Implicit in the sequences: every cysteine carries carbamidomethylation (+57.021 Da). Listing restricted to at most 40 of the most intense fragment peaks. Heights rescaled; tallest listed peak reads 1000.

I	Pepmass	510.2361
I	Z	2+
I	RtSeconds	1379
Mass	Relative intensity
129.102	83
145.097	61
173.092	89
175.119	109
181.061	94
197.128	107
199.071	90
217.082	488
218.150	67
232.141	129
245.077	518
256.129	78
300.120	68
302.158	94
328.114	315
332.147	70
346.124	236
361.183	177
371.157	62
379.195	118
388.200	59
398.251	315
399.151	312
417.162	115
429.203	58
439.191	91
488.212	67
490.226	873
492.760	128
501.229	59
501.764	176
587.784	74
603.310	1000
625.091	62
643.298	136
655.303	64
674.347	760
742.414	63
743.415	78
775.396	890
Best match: DETAIEEGR 0.99
PTMs: none; Calculated monoisotopic mass: 1018.4567 Da; Intensity explained: 76%; Protein match: Serine--tRNA ligase (serS, Q3ZWY0); Protein positions: 59-67; Taxon: Dehalococcoides mccartyi; Neutral mass: 1018.458 Da
Identified fragments:
145.10,int(TA-28)
173.09,int(TA)
175.12,y1
217.08,a2
232.14,y2
245.08,b2
302.16,y5^2
328.11,b3-18
346.12,b3
361.18,y3
379.20,y7-18^2
388.20,y7^2
399.15,b4-18
417.16,b4
490.23,y4
501.23,precursor-18^2
603.31,y5
674.35,y6
775.40,y7

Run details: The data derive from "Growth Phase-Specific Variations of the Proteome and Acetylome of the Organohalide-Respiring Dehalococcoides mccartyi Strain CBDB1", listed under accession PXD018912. Sample source (organism): Dehalococcoides mccartyi CBDB1. Conditions of this sample: strain: CBDB1; material: cells; medium: carbonate-buffered synthetic medium with acetate, hydrogen and 1,2,3-trichlorobenzene. The digesting enzyme was trypsin.